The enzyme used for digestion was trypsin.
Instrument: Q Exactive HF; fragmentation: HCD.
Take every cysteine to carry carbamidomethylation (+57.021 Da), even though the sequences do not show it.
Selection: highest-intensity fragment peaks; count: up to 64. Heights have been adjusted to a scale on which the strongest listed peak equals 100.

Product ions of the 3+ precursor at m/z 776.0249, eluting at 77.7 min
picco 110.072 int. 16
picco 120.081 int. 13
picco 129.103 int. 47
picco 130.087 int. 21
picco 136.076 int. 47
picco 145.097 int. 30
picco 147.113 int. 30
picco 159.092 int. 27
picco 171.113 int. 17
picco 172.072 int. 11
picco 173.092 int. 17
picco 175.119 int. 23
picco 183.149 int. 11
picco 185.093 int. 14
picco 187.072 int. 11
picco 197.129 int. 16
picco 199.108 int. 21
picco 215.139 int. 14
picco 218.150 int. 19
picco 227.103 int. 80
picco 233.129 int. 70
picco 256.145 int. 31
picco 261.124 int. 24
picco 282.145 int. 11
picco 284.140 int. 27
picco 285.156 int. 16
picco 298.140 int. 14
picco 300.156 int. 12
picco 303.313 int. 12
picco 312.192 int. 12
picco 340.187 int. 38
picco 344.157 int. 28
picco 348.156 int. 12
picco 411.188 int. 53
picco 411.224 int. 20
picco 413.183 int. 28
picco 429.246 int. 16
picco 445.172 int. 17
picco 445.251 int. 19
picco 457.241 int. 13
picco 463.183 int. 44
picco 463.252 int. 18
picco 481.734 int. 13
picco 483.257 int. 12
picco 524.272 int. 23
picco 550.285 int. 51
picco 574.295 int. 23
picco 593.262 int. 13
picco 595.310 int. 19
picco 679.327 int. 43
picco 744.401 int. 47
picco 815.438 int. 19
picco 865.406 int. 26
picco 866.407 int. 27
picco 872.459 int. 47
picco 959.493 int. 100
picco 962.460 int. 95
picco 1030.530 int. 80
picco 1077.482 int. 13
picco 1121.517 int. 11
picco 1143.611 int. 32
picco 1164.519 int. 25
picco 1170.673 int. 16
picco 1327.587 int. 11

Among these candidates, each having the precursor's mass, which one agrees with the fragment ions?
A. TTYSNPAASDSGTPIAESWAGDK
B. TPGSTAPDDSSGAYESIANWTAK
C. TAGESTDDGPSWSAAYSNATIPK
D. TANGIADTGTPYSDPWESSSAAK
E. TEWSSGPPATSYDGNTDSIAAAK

D = TANGIADTGTPYSDPWESSSAAK. b and y ions matched: 1 for A, 3 for B, 3 for C, 15 for D and 3 for E.

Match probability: 0.99
Annotation:
y1-H2O	129.103
y1-NH3	130.087
Imm-Y	136.076
y3++	145.097
y1	147.113
Imm-W	159.092
b2	173.092
y2	218.150
NGI internal	285.156
IAD internal	300.156
b4	344.157
PYS internal	348.156
PWE internal	413.183
a5	429.246
b5	457.241
PYSD internal	463.183
y5	463.252
y9++	481.734
y6	550.285
y7	679.327
y8	865.406
y8 iso1	866.407
y9	962.460
y10	1077.482
y11	1164.519
y12	1327.587